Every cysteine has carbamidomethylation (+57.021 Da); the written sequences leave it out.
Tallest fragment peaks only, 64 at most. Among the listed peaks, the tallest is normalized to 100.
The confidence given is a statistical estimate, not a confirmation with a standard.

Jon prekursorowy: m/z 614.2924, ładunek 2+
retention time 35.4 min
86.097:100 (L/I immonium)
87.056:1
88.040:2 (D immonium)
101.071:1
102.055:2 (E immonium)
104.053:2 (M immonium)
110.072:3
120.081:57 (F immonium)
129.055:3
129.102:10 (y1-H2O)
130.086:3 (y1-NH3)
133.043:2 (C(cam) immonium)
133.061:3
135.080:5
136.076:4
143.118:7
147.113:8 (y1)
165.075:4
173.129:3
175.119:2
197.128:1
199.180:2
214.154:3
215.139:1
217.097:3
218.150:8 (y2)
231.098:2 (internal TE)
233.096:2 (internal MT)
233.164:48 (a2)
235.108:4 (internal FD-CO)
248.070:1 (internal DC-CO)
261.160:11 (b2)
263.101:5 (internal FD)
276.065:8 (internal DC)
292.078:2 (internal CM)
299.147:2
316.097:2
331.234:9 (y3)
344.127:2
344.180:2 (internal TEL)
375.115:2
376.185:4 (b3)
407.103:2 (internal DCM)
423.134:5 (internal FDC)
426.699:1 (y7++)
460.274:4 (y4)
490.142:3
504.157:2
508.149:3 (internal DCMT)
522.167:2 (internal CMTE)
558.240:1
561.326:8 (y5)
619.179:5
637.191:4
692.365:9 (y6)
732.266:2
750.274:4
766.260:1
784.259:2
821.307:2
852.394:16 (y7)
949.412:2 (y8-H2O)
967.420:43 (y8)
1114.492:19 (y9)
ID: IFDCMTELAK
Probability correct: 99%
Lower-ranked matches: nothing close
Modifications: only the fixed ones; Precursor error: +2.2 ppm; Matched intensity: 84%; Bonds covered: 9 of 9; From protein: 4Fe-4S Mo/W bis-MGD-type domain-containing protein (HMP0721_2296, E6MJW1); Order taken from the database: none

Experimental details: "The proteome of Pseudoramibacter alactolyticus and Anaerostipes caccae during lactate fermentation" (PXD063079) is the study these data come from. Organisms in this study: Anaerostipes caccae and Pseudoramibacter alactolyticus. Sample conditions: material: cells; time: mid-exponential phase. Protein cleavage by trypsin. Recorded with HCD fragmentation (instrument: Q Exactive).